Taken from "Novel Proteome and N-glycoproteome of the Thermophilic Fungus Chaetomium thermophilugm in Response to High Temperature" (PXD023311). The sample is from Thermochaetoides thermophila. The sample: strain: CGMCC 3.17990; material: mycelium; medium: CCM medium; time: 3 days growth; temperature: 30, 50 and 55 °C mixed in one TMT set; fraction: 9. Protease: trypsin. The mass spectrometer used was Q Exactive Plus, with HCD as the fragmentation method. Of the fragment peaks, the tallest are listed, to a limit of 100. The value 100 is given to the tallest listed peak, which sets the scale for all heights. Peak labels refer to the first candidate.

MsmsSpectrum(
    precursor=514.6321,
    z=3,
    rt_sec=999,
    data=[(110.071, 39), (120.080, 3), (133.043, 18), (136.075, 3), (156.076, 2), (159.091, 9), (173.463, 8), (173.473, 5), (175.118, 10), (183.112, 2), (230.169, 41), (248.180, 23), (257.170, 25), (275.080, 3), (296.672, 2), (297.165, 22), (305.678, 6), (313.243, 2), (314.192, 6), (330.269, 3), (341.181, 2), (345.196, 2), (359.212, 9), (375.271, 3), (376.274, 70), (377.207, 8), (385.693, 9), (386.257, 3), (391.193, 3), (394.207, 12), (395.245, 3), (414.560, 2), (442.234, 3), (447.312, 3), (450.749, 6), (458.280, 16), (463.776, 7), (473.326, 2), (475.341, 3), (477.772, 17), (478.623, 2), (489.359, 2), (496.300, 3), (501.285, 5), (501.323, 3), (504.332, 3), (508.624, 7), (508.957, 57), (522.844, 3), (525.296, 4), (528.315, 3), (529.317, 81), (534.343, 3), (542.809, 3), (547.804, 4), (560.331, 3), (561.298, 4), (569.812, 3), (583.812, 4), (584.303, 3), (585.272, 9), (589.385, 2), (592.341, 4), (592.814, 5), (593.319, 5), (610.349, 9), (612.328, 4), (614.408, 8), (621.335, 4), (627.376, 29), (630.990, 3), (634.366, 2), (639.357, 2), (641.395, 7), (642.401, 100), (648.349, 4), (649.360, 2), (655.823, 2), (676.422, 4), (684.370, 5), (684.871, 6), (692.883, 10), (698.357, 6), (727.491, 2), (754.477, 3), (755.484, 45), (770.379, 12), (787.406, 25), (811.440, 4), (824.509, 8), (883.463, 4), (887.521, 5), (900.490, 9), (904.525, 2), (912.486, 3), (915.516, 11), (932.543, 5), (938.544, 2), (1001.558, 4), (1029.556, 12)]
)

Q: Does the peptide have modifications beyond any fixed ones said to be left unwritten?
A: Yes, the peptide has a TMT 6/10/11-plex tag on the N-terminus, carbamidomethylation on C6 and a TMT 6/10/11-plex tag on K9.

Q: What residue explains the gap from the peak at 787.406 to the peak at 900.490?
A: Here the gap is 113.084, a match for leucine or isoleucine (L/I) with its residue mass of 113.084.

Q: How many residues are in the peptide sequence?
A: It contains 9 residues.

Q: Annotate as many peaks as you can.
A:
ion	m/z
y1 +K[TMT6plex]	376.274
y2(2+) +H	257.170
y3 +N	627.376
y3(2+)	314.192
y4 +C[Carbamidomethyl]	787.406
y4(2+)	394.207
y5 +L	900.490
y5(2+)	450.749
y7(2+) +AI	542.809
y8(2+) +V	592.341
b1 +[TMT6plex]-E	359.212
b2 +V	458.280
b3 +A	529.317
b4 +I	642.401
b5 +L	755.484
b6 +C[Carbamidomethyl]	915.516
b7 +N	1029.556
b8(2+) +H	583.812
y3-NH3	610.349
y3-NH3(2+)	305.678
y4-NH3	770.379
y4-NH3(2+)	385.693
y5-NH3	883.463
y5-NH3(2+)	442.234
a3	501.323
a4	614.408
a5	727.491
a6	887.521
a7	1001.558
precursor-H2O(3+)	508.624
precursor-NH3(3+)	508.957
int C[Carbamidomethyl]N	275.080
Imm-H	110.071
Imm-C(cam)	133.043
intact tag	230.169

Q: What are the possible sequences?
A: [TMT6plex]-EVAILC[Carbamidomethyl]NHK[TMT6plex] (firm, 99%)

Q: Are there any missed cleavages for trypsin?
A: No, none.

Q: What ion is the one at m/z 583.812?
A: The signal at m/z 583.812 is annotated b8(2+): the first 8 residues (EVAILCNH), charge 2+.

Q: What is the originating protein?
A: DNA topoisomerase I (CTHT_0057730, G0SCM2, Chaetomium thermophilum), residues 675 to 683.